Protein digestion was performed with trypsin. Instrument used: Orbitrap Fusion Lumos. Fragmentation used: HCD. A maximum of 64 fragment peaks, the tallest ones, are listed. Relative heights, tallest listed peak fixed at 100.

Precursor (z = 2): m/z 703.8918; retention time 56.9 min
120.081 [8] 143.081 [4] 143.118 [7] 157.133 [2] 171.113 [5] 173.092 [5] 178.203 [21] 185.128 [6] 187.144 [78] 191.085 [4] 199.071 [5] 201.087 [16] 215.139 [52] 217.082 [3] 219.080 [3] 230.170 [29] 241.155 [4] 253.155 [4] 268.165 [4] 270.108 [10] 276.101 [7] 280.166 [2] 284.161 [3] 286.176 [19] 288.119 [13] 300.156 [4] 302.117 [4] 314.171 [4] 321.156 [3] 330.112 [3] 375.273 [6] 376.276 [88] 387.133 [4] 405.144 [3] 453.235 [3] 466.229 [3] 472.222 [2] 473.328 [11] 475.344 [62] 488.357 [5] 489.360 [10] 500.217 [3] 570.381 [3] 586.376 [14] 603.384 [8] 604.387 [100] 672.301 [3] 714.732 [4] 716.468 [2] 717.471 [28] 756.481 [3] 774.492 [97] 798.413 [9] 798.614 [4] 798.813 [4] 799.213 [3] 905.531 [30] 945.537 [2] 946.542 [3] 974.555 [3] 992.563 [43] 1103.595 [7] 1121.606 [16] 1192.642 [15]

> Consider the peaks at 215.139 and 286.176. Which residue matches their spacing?
The spacing of 71.037 matches alanine (A), whose residue mass is 71.037.

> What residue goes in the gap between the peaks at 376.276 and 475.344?
They sit 99.068 apart, and that matches valine (V) (residue mass 99.068).

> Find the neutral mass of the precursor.
The calculation (m/z − 1.00728) × 2 returns 1405.769 Da.

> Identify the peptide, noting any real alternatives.
TLAESMGIEVK[TMT6plex]
Reliability: almost certain, 99%

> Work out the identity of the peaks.
int GI-CO = 143.12, int LA-CO = 157.13, int GI = 171.11, int AE-CO = 173.09, int LA = 185.13, a2 = 187.14, int SM-CO = 191.09, int ES-H2O = 199.07, int AE = 201.09, b2 = 215.14, int ES = 217.08, int SM = 219.08, cleaved tag = 230.17, b3-H2O = 268.17, int AES-H2O = 270.11, int SMG = 276.10, b3 = 286.18, int AES = 288.12, int GIE = 300.16, int LAE = 314.17, y1 = 376.28, int ESMG = 405.14, y2 = 475.34, y3-H2O = 586.38, y3 = 604.39, b7-H2O = 672.30, y4 = 717.47, y5-H2O = 756.48, y5 = 774.49, y6 = 905.53, y7-H2O = 974.56, y7 = 992.56, y8-H2O = 1103.60, y8 = 1121.61, y9 = 1192.64

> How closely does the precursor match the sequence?
The deviation from the calculated m/z of 703.8918 is +0.1 ppm.

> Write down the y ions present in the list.
y1, y2, y3, y4, y5, y6, y7, y8 and y9.

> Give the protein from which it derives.
Tyrosine aminotransferase (Tat, Q8QZR1), residues 174 to 184.